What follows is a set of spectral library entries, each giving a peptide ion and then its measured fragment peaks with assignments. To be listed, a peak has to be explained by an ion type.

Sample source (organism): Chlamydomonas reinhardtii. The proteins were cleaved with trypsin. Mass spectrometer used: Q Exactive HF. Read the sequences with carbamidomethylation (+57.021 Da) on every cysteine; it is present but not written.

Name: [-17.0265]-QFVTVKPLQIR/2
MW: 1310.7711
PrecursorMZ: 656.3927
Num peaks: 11
173.128 1 int. VT-CO
175.119 7 y1+
183.149 3 int. PL-CO
201.123 4 int. VT
211.143 2 int. PL
358.177 4 b3+
441.215 17 b4-H2O+
459.222 11 b4+
626.398 100 y5+
754.489 80 y6+
853.564 24 y7+
Confidence: 0.99